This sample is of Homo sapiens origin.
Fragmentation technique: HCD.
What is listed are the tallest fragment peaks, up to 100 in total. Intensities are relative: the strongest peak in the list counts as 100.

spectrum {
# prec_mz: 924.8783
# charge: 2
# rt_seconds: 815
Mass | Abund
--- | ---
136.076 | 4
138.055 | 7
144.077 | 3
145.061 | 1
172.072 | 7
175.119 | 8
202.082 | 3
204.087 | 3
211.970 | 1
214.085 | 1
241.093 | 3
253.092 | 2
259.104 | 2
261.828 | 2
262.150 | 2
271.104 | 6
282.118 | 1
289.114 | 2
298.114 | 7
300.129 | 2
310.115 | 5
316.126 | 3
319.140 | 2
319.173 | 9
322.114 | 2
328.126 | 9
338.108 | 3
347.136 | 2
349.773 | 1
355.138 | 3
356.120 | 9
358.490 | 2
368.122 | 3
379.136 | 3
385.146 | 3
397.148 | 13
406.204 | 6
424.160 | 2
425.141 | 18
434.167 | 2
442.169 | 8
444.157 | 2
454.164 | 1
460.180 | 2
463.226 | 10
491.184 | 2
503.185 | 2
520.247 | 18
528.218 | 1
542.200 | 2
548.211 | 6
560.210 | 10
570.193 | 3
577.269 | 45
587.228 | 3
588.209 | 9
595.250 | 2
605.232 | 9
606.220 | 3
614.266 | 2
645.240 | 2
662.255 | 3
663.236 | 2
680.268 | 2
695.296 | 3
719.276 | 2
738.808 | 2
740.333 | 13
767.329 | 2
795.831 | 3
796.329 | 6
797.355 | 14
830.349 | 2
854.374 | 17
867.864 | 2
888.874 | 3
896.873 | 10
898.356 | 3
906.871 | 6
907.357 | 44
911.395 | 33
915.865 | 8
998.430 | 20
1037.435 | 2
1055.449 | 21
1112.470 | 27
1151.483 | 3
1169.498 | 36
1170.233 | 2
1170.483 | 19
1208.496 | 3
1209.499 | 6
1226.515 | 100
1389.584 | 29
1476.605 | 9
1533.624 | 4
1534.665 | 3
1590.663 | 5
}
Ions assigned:
175.119 → y1 +R
262.150 → y2 +S
319.173 → y3 +G
406.204 → y4 +S
463.226 → y5 +G
520.247 → y6 +G
577.269 → y7 +G
740.333 → y8 +Y
797.355 → y9 +G
854.374 → y10 +G
911.395 → y11 +G
998.430 → y12 +S
1055.449 → y13 +G
1112.470 → y14 +G
1169.498 → y15 +G
867.864 → y22^2
680.268 → b8
1037.435 → y13-18
1151.483 → y15-18
662.255 → b8-18
663.236 → b8-17
719.276 → b9-18
915.865 → precursor-18^2
172.072 → internal-GGG
202.082 → internal-GGS
259.104 → internal-GGGS
289.114 → internal-GSGS
136.076 → Imm-Y
Candidate: NYGGGSGSGGGSGGGYGGGSGSR
ID confidence: outside chance, 35%